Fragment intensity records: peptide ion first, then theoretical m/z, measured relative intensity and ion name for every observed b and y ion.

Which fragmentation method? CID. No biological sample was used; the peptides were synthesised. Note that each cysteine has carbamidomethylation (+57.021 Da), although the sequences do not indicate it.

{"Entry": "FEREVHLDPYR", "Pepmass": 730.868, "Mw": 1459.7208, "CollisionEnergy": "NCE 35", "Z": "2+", "data": [[277.118,1,"b2"],[331.169,1,"b5++"],[332.177,1,"y5++"],[338.182,1,"y2"],[399.698,1,"b6++"],[400.706,1,"y6++"],[433.219,1,"b3"],[435.235,88,"y3"],[450.240,1,"y7++"],[456.240,1,"b7++"],[513.754,1,"b8++"],[550.262,1,"y4"],[562.262,2,"b4"],[562.280,2,"b9++"],[592.812,7,"y9++"],[657.333,1,"y10++"],[661.330,1,"b5"],[663.346,1,"y5"],[798.389,1,"b6"],[800.405,2,"y6"],[899.473,2,"y7"],[911.473,2,"b7"],[1026.500,100,"b8"],[1028.516,5,"y8"],[1123.553,1,"b9"],[1184.617,1,"y9"],[1286.616,2,"b10"],[1313.660,1,"y10"]]}

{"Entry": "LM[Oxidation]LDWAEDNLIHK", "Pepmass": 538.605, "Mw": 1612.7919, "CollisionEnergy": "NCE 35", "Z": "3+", "data": [[199.132,1,"y3++"],[255.674,1,"y4++"],[261.127,10,"b2"],[284.172,3,"y2"],[312.695,3,"y5++"],[370.208,3,"y6++"],[374.211,3,"b3"],[397.256,4,"y3"],[434.730,2,"y7++"],[470.248,2,"y8++"],[489.238,3,"b4"],[510.340,3,"y4"],[563.288,12,"y9++"],[620.801,15,"y10++"],[624.383,3,"y5"],[675.317,3,"b5"],[677.344,100,"y11++"],[734.350,5,"b12++"],[739.410,7,"y6"],[746.354,5,"b6"],[750.861,28,"y12++"],[868.452,6,"y7"],[875.397,1,"b7"],[939.489,3,"y8"],[990.424,1,"b8"],[1104.467,1,"b9"],[1125.569,1,"y9"],[1217.551,1,"b10"],[1240.596,1,"y10"],[1330.635,1,"b11"],[1353.680,1,"y11"]]}

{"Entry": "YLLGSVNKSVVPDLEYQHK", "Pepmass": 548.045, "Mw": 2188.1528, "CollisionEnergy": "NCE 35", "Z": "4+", "data": [[235.450,1,"y5+++"],[273.145,1,"y6+++"],[277.155,96,"b2"],[284.172,1,"y2"],[288.150,2,"y4++"],[311.487,2,"y7+++"],[343.838,2,"y8+++"],[376.861,1,"y9+++"],[390.239,10,"b3"],[409.214,31,"y6++"],[412.230,3,"y3"],[438.253,1,"b8++"],[438.894,5,"y11+++"],[447.260,2,"b4"],[481.593,10,"y12+++"],[481.769,10,"b9++"],[515.254,86,"y8++"],[519.607,4,"y13+++"],[531.303,6,"b10++"],[534.292,13,"b5"],[564.788,30,"y9++"],[575.294,10,"y4"],[580.837,3,"b11++"],[581.641,19,"y15+++"],[614.322,15,"y10++"],[629.364,2,"b12++"],[633.361,7,"b6"],[657.838,22,"y11++"],[676.037,100,"y18+++"],[681.690,3,"b18+++"],[686.877,4,"b13++"],[704.336,9,"y5"],[721.886,13,"y12++"],[747.404,1,"b7"],[778.907,1,"y13++"],[807.940,2,"b15++"],[817.420,2,"y6"],[875.499,2,"b8"],[889.472,1,"b16++"],[900.468,4,"y16++"],[932.447,3,"y7"],[962.531,1,"b9"],[1029.500,15,"y8"],[1061.599,3,"b10"],[1128.568,1,"y9"],[1160.667,3,"b11"]]}